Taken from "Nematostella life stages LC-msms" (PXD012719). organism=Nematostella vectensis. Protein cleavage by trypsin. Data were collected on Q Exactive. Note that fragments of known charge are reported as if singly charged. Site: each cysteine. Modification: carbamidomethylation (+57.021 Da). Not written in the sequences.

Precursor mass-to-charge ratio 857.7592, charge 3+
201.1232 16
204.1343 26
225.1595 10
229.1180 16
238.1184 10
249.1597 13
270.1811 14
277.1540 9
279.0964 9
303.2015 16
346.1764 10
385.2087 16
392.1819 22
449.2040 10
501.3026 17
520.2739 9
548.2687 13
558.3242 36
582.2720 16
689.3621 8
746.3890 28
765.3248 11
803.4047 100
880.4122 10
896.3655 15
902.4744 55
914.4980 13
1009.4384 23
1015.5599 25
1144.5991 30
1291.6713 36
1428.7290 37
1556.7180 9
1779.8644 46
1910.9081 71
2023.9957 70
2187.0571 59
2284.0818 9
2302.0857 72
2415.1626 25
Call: GVLDYLMSTYHFEIVGGMGPTVGK
Estimated probability: 99%
Error: +0.3 ppm
Matched intensity: 88%
Bond coverage: 18 of 23
Protein match: Alanine--glyoxylate aminotransferase (NEMVEDRAFT_v1g112567, A7SBV0)
Position in protein: 334-357
Protein's organism: Nematostella vectensis
Observed mass: 2570.256 Da
Order taken from the database: G1-V2, S8-Y10, P20-T21, G23-K24
Fragment matches: y2 at 204.1343, y3 at 303.2015, y5 at 501.3026, y6 at 558.3242, y7 at 689.3621, y8 at 746.3890, y9 at 803.4047, y10 at 902.4744, y11 at 1015.5599, y12 at 1144.5991, y13 at 1291.6713, y14 at 1428.7290, y17 at 1779.8644, y18 at 1910.9081, y19 at 2023.9957, y20 at 2187.0571, y21 at 2302.0857, y22 at 2415.1626, b3 at 270.1811, b4 at 385.2087, b5 at 548.2687, b13 at 1556.7180, y21-18 at 2284.0818, a5 at 520.2739, int. TV at 201.1232, int. LD at 229.1180, int. YL-28 at 249.1597, int. YL at 277.1540, int. DY at 279.0964, int. LDY at 392.1819